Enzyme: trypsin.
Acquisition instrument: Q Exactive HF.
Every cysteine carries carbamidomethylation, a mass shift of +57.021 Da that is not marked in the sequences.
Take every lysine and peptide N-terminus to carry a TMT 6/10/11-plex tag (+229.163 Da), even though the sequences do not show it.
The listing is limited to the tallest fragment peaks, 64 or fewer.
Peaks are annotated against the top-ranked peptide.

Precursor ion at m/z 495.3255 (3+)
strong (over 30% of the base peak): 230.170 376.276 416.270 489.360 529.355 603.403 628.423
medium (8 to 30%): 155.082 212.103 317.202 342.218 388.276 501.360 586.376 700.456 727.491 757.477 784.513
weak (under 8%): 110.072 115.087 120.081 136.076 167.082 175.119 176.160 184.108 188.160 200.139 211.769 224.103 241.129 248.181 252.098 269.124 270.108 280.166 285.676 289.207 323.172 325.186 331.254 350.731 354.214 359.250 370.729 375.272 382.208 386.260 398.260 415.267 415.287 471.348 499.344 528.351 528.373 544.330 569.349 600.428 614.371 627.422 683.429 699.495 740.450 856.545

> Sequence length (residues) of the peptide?
A total of 10 residues.

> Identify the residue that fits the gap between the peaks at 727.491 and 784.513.
The gap is 57.022, which matches glycine (G), residue mass 57.021.

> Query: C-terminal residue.
Lysine, i.e. K.

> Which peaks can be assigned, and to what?
376.276 is y1 +K, 489.360 is y2 +L, 603.403 is y3 +N, 700.456 is y4 +P, 350.731 is y4^2, 757.477 is y5 +G, 856.545 is y6 +V, 317.202 is b1 +S, 416.270 is b2 +V, 529.355 is b3 +I, 628.423 is b4 +V, 727.491 is b5 +V, 784.513 is b6 +G, 359.250 is y1-17, 471.348 is y2-18, 586.376 is y3-17, 683.429 is y4-17, 342.218 is y4-17^2, 740.450 is y5-17, 370.729 is y5-17^2, 398.260 is b2-18, 289.207 is a1, 388.276 is a2, 501.360 is a3, 600.428 is a4, 699.495 is a5, 155.082 is internal GP, 184.108 is internal PN-28, 212.103 is internal PN, 269.124 is internal GPN, 325.186 is internal PNL, 382.208 is internal GPNL, 230.170 is intact tag

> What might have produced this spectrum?
SVIVVGPNLK
Confidence in the match: 99%

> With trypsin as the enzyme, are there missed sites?
No site was missed.